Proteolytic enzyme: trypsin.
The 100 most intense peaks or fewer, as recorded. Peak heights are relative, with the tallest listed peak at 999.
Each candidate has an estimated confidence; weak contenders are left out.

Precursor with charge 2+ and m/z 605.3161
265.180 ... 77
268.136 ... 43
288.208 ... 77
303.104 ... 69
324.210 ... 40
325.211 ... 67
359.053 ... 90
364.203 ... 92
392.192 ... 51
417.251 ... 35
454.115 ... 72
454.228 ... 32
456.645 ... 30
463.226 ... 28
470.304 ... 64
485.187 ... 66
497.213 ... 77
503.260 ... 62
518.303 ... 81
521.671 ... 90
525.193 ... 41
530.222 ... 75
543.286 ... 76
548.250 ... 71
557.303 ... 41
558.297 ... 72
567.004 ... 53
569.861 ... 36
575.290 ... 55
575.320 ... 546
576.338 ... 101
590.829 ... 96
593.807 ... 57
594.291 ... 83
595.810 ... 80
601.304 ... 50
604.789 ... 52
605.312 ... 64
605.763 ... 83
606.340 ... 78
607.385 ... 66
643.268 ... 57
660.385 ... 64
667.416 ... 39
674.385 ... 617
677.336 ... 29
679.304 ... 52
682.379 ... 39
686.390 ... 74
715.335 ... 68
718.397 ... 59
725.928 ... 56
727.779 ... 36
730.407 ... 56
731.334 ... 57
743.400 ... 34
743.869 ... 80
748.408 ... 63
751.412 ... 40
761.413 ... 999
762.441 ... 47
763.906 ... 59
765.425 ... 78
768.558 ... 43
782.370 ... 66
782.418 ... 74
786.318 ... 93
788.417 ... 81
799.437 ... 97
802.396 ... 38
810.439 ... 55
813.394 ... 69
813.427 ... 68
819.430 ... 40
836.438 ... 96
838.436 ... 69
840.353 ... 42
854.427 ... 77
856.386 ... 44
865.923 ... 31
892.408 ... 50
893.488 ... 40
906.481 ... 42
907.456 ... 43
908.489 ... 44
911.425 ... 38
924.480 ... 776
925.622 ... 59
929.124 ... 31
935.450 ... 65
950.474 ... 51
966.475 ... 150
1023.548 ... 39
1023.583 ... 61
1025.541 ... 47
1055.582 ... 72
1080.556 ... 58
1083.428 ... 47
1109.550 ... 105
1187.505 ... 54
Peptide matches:
* EGVYSVGTELR | 0.99
Mods: none
Molecular formula: C52H84N14O19
Calculated monoisotopic mass: 1208.6037 Da
Precursor mass error: +11.5 ppm
Intensity explained: 41%
Backbone bonds with an ion: 9 of 10
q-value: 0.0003
Explained peaks: 288.21 y(2), 417.25 y(3), 454.23 y(8)-NH3++, 518.30 y(4), 557.30 y(5)-H2O, 558.30 y(5)-NH3, 575.32 y(5), 605.31 precursor++, 674.39 y(6), 743.40 y(7)-H2O, 761.41 y(7), 906.48 y(8)-H2O, 907.46 y(8)-NH3, 924.48 y(8), 1023.55 y(9), 1080.56 y(10)